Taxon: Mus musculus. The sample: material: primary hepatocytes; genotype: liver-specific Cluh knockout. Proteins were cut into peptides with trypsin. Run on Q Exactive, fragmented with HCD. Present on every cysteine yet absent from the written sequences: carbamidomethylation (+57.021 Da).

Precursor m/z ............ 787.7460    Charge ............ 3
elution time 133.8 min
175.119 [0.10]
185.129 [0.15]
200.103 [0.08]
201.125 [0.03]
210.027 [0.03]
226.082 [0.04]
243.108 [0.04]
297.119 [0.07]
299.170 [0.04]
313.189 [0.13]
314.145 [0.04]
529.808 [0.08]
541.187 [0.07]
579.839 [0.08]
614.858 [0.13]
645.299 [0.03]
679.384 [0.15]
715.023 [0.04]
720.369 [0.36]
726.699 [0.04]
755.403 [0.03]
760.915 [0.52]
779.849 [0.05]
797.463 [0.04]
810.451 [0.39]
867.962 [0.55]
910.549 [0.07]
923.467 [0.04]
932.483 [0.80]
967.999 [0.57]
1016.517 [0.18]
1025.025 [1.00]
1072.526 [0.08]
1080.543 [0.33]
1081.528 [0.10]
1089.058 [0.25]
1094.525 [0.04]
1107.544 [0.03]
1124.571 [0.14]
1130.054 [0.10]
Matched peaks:
175.119,y_1 +R
529.808,y_9²⁺
614.858,y_11²⁺ +AV
679.384,y_12²⁺ +E
760.915,y_13²⁺ +Y
810.451,y_14²⁺ +V
867.962,y_15²⁺ +D
932.483,y_16²⁺ +E
967.999,y_17²⁺ +A
1025.025,y_18²⁺ +N
1089.058,y_19²⁺ +Q
1124.571,y_20²⁺ +A
185.129,b_2 +LA
313.189,b_3 +Q
1016.517,y_18-NH3²⁺
1080.543,y_19-NH3²⁺
200.103,internal AQ
243.108,internal QN
314.145,internal AQN
Call: LAQNAEDVYEAVRTQSQLAVR (confidence 99%)
Modified residues: none
Monoisotopic mass: 2360.2084 Da
Explained intensity: 80%
Bonds covered: 12 of 20
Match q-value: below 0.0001
Protein: Serine protease HTRA2, mitochondrial (Htra2, Q9JIY5)
Position in protein: 420-440
Observed mass: 2360.216 Da